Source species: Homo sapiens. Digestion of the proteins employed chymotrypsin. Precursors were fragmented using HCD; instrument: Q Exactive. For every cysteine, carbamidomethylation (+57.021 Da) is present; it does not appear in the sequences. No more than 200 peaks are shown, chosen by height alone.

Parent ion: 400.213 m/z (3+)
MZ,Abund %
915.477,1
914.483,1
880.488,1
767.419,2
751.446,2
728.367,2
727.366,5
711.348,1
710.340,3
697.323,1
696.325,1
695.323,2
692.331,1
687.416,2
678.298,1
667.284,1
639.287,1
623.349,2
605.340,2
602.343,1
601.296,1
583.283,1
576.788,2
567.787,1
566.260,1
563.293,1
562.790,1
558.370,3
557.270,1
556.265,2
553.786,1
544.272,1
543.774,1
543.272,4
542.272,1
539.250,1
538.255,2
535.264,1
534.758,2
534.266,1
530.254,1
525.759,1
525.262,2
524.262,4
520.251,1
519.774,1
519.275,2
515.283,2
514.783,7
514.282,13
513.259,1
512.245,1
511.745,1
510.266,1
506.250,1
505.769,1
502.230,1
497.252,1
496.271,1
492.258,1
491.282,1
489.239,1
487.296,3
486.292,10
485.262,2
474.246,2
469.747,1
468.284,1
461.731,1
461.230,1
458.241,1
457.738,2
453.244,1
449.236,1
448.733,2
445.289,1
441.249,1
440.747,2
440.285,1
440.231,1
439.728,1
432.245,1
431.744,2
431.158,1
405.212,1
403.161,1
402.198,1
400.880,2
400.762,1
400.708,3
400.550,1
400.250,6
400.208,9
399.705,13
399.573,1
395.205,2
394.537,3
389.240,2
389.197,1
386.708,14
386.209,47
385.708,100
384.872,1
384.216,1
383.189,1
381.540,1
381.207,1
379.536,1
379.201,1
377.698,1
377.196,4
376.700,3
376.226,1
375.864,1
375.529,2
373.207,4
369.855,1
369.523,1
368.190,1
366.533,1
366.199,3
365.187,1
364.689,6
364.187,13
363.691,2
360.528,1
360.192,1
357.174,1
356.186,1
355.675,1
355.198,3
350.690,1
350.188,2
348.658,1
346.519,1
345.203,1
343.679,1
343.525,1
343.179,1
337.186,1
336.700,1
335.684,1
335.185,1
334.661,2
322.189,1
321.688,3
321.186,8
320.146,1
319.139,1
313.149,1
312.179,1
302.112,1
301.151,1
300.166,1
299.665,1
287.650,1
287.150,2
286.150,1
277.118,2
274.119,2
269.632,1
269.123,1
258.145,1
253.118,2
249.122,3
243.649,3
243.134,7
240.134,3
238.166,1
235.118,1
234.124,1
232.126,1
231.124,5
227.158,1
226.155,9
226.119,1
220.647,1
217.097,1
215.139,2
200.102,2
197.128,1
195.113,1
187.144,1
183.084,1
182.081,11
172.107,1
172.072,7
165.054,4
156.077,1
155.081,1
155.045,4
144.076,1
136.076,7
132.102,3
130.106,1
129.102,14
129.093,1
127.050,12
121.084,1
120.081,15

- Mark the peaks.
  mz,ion
132.10,y1 +L
389.24,y3 +KE
486.29,y4 +P
243.65,y4++
623.35,y5 +H
312.18,y5++
751.45,y6 +K
376.23,y6++
880.49,y7 +E
440.75,y7++
514.28,y8++ +F
381.21,y9+++ +N
172.07,b2 +GN
319.14,b3 +F
357.17,b6++ +EKH
469.75,b8++ +PK
534.27,b9++ +E
243.13,y2-H2O
468.28,y4-H2O
605.34,y5-H2O
431.74,y7-H2O++
505.77,y8-NH3++
562.79,y9-NH3++
155.05,b2-NH3
302.11,b3-NH3
431.16,b4-NH3
695.32,b6-H2O
348.66,b6-NH3++
461.23,b8-NH3++
144.08,a2
394.54,precursor-NH3+++
337.19,internal PKE-H2O
355.20,internal PKE
395.21,internal EKH
405.21,internal FEK
492.26,internal EKHP
542.27,internal FEKH
120.08,imm F
121.08,imm F M+1
381.54,y9+++ M+1
432.25,y7-H2O++ M+1
441.25,y7++ M+1
461.73,b8-NH3++ M+1
487.30,y4 M+1
514.78,y8++ M+1
515.28,y8++ M+2
563.29,y9-NH3++ M+1
696.33,b6-H2O M+1
697.32,b6-H2O M+2

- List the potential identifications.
  * GNFEKHPKEL	99%